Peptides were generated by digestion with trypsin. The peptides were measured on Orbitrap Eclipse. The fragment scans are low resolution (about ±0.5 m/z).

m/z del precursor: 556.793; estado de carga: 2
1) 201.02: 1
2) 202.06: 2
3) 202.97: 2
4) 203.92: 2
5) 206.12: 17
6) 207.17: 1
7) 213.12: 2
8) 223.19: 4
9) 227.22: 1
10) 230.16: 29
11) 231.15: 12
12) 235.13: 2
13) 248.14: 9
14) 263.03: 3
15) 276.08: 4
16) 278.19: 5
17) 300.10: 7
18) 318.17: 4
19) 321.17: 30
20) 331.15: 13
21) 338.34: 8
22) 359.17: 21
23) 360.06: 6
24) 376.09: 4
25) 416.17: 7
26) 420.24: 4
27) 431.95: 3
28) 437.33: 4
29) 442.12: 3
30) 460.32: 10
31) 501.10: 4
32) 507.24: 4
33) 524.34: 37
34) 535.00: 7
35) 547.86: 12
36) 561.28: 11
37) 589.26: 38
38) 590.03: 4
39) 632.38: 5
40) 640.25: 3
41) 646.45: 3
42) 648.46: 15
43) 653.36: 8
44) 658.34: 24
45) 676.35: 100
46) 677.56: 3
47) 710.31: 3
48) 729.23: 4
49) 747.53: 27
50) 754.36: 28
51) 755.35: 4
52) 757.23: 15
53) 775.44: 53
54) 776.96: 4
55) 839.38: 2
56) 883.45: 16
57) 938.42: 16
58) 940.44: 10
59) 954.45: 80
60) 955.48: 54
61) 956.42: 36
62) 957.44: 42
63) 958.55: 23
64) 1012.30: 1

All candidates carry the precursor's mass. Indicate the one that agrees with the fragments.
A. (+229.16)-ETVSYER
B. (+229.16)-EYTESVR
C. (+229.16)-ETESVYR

Choice C ((+229.16)-ETESVYR).

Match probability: 99%
Fragment matches:
* 321.17 = y2-NH3
* 331.15 = a1
* 338.34 = y2
* 359.17 = b1
* 360.06 = b1 iso1
* 420.24 = y3-NH3
* 437.33 = y3
* 460.32 = b2
* 507.24 = y4-NH3
* 524.34 = y4
* 547.86 = precursor-H2O++
* 561.28 = a3
* 589.26 = b3
* 653.36 = y5
* 658.34 = b4-H2O
* 676.35 = b4
* 754.36 = y6
* 755.35 = y6 iso1
* 775.44 = b5
* 938.42 = b6